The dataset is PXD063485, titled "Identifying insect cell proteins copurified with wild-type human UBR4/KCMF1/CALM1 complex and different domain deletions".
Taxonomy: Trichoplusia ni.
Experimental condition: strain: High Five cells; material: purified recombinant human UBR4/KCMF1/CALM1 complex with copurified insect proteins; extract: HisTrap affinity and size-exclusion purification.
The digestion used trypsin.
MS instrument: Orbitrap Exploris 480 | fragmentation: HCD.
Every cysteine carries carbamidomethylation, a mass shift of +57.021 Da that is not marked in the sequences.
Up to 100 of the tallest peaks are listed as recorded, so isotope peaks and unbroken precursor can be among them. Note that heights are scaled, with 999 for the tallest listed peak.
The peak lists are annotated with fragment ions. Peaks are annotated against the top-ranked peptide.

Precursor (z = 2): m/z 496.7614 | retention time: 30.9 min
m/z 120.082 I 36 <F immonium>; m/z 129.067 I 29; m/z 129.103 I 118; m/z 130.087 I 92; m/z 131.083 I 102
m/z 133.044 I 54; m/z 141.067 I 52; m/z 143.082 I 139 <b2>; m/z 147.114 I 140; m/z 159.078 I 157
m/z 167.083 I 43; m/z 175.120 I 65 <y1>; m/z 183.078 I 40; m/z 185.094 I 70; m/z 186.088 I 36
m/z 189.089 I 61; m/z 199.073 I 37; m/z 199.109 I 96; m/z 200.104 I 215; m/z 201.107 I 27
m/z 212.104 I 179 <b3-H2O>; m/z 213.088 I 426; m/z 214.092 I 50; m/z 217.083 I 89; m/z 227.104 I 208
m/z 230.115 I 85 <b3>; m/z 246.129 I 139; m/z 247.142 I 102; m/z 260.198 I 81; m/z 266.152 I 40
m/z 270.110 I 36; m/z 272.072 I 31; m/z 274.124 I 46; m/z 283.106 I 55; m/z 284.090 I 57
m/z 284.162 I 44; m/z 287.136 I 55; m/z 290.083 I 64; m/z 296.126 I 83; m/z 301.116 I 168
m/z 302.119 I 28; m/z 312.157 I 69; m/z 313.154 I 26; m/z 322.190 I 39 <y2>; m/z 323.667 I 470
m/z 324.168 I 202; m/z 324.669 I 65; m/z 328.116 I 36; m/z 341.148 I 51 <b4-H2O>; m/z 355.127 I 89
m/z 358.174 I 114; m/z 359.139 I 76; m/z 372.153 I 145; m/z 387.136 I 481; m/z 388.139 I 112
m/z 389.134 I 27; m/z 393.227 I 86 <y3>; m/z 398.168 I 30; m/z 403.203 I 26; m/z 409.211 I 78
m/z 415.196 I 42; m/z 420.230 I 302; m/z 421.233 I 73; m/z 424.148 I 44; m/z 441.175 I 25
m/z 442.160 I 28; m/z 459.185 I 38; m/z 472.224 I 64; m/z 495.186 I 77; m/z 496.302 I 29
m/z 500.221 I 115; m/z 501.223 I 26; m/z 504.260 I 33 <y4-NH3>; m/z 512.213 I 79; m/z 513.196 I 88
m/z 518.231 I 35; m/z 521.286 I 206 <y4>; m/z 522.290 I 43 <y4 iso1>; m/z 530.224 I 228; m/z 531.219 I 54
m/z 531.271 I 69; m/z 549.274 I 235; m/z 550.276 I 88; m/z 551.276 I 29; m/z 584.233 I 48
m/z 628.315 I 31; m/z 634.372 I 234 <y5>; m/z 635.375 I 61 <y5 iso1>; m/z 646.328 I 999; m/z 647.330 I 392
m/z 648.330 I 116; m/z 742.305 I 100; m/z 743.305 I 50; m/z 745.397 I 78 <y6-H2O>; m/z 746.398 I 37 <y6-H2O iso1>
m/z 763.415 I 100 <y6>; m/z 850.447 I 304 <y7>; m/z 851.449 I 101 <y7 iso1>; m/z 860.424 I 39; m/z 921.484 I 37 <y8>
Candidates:
1. AASEIQAFR (99%)
Molecular formula: C43H69N13O14
Calculated monoisotopic mass: 991.5087 Da
Share of listed intensity explained: 18%
Bond coverage: 8 of 8
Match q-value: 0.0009
Protein: Uncharacterized protein LOC113501504 isoform X1 (LOC113501504, A0A7E5WE84)
Species: Trichoplusia ni
Neutral mass: 991.508 Da